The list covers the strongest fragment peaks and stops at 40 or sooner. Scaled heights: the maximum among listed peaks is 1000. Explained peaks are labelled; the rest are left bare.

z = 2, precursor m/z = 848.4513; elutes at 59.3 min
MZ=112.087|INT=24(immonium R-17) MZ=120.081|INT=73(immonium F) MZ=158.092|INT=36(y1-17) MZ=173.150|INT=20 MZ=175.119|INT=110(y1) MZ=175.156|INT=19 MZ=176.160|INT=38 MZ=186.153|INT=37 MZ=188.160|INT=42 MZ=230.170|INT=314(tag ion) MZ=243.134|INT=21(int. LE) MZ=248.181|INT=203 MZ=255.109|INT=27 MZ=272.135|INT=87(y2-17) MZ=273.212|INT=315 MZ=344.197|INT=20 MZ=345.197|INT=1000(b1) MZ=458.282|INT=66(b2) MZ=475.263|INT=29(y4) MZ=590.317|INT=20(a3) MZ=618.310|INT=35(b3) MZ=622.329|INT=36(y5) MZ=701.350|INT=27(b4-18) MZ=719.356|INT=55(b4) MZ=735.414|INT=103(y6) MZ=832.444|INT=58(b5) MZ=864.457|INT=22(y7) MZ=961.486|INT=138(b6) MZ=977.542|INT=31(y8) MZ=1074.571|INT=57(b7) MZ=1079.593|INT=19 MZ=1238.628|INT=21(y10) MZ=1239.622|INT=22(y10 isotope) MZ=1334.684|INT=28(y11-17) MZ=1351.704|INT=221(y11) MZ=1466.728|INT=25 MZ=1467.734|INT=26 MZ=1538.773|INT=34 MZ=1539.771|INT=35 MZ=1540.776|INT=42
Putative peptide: (tmt)-N(deam)LC(cam)TLELFSVNR - secure
PTMs: a TMT 6/10/11-plex tag on the N-terminus, deamidation on N1 and carbamidomethylation on C3
Molecular formula: C71[13C]4H123N18[15N]O23S
Calculated mass: 1694.8864 Da
Share of listed intensity explained: 74%
Bonds covered: 9 of 11
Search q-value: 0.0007
Source protein: Titin (Ttn, A2ASS6)
Residues: 21138-21149
Organism: Mus musculus
Neutral mass: 1694.888 Da

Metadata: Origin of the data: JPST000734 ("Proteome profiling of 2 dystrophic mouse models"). The sample was prepared from Mus musculus. Proteins were subjected to digestion with trypsin. Spectra from Q Exactive, fragmentation method HCD.